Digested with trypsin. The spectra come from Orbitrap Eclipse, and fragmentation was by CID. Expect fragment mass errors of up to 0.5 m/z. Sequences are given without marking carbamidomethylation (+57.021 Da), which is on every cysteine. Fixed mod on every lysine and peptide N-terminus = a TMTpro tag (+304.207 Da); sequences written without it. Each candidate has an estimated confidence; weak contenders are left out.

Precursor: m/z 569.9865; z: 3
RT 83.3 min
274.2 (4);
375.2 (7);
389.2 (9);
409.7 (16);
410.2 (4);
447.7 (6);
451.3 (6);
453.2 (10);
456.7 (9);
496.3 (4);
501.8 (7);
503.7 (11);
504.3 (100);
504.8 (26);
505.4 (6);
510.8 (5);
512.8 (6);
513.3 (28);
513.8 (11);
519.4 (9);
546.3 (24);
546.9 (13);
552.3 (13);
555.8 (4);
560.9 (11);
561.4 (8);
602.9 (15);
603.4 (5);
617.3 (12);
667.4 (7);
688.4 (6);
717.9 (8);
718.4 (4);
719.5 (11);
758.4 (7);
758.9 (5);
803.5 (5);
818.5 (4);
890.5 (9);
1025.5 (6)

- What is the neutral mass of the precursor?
  First m/z − 1.00728, then × 3: 1706.938 Da.

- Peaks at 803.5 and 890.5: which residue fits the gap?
  The two peaks differ by 87.0; this matches serine (S), residue mass 87.0.

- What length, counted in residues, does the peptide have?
  Number of residues: 13.

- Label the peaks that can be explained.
  274.2: y2, 375.2: y3, 504.3: y4, 617.3: y5, 688.4: y6, 803.5: y7, 890.5: y8, 519.4: b2, 719.5: b4, 818.5: b5, 409.7: b5++, 453.2: b6++, 510.8: b7++, 546.3: b8++, 602.9: b9++, 667.4: b10++, 717.9: b11++, 501.8: b7-H2O++, 758.4: b12-H2O++

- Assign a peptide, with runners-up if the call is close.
  TIAEVSDALETVR 99%

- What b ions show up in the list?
  b2, b4, b5, b6, b7, b8, b9, b10 and b11.

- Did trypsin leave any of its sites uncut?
  No site was missed.